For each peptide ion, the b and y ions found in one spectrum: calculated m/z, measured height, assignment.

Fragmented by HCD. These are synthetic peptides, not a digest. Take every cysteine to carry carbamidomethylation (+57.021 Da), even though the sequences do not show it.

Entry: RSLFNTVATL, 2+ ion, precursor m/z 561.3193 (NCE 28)
132.102 ... 27 = y1
233.150 ... 65 = y2
304.187 ... 8 = y3
360.195 ... 25 = b6^2+
409.730 ... 12 = b7^2+
445.248 ... 7 = b8^2+
495.772 ... 15 = b9^2+
504.293 ... 9 = b4
618.336 ... 13 = b5
719.383 ... 42 = b6
818.452 ... 71 = b7
889.489 ... 100 = b8
990.537 ... 24 = b9

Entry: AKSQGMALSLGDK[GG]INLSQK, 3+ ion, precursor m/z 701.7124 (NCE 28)
147.113 ... 32 = y1
200.139 ... 64 = b2
275.171 ... 19 = y2
287.171 ... 9 = b3
362.203 ... 62 = y3
437.726 ... 10 = b9^2+
472.251 ... 7 = b5
472.780 ... 28 = y7^2+
475.287 ... 25 = y4
530.293 ... 24 = y8^2+
558.804 ... 51 = y9^2+
589.330 ... 84 = y5
603.292 ... 15 = b6
615.346 ... 37 = y10^2+
658.862 ... 28 = y11^2+
674.329 ... 33 = b7
715.404 ... 10 = y12^2+
750.923 ... 15 = y13^2+
757.903 ... 24 = b14^2+
787.413 ... 45 = b8
814.925 ... 15 = b15^2+
816.443 ... 9 = y14^2+
844.954 ... 31 = y15^2+
871.467 ... 27 = b16^2+
874.445 ... 65 = b9
908.983 ... 10 = y16^2+
914.983 ... 12 = b17^2+
944.552 ... 26 = y7
952.499 ... 99 = y17^2+
979.012 ... 10 = b18^2+
987.529 ... 28 = b10
1044.551 ... 15 = b11
1059.579 ... 27 = y8
1116.601 ... 100 = y9
1159.578 ... 19 = b12
1229.685 ... 22 = y10
1316.717 ... 28 = y11
1429.801 ... 8 = y12
1500.838 ... 6 = y13

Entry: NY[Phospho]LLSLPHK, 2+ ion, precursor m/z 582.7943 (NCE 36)
147.113 ... 6 = y1
284.172 ... 20 = y2
347.716 ... 1 = y6^2+
358.080 ... 82 = b2
381.224 ... 100 = y3
471.164 ... 37 = b3
494.309 ... 11 = y4
581.341 ... 36 = y5
584.248 ... 3 = b4
671.280 ... 2 = b5
694.425 ... 33 = y6
807.509 ... 26 = y7
1050.538 ... 5 = y8

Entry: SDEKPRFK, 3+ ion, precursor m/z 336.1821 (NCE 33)
147.113 ... 7 = y1
203.066 ... 6 = b2
274.171 ... 10 = y4^2+
294.181 ... 4 = y2
338.219 ... 6 = y5^2+
402.740 ... 2 = y6^2+
450.282 ... 5 = y3
460.253 ... 3 = y7^2+
547.335 ... 100 = y4
675.430 ... 10 = y5
804.473 ... 1 = y6

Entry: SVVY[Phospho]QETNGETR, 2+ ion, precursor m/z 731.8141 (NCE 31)
175.119 ... 12 = y1
187.108 ... 86 = b2
276.167 ... 23 = y2
286.176 ... 27 = b3
462.231 ... 27 = y4
529.206 ... 11 = b4
576.274 ... 24 = y5
638.764 ... 38 = y10^2+
657.264 ... 4 = b5
677.321 ... 52 = y6
806.364 ... 61 = y7
934.422 ... 81 = y8
1177.452 ... 100 = y9
1276.521 ... 35 = y10

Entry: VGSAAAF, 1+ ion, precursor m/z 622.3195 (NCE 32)
157.097 ... 29 = b2
166.086 ... 73 = y1
237.123 ... 62 = y2
244.129 ... 73 = b3
308.160 ... 16 = y3
315.166 ... 55 = b4
386.203 ... 100 = b5
457.241 ... 47 = b6

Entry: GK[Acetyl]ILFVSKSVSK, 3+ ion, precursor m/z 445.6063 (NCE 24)
147.113 ... 2 = y1
228.134 ... 38 = b2
234.145 ... 2 = y2
318.190 ... 3 = y6^2+
341.218 ... 8 = b3
367.724 ... 3 = y7^2+
420.245 ... 3 = y4
441.258 ... 25 = y8^2+
454.302 ... 2 = b4
497.800 ... 41 = y9^2+
548.340 ... 3 = y5
554.342 ... 100 = y10^2+
601.371 ... 4 = b5
635.372 ... 14 = y6
734.441 ... 10 = y7
881.509 ... 16 = y8
994.593 ... 1 = y9

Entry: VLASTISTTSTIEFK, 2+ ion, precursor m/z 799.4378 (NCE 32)
147.113 ... 7 = y1
213.160 ... 95 = b2
284.197 ... 29 = b3
294.181 ... 20 = y2
371.229 ... 5 = b4
423.224 ... 18 = y3
472.277 ... 5 = b5
536.308 ... 14 = y4
585.361 ... 1 = b6
637.356 ... 12 = y5
724.388 ... 19 = y6
825.435 ... 21 = y7
926.483 ... 31 = y8
1013.515 ... 100 = y9
1126.599 ... 39 = y10
1227.647 ... 22 = y11
1314.679 ... 30 = y12
1385.716 ... 37 = y13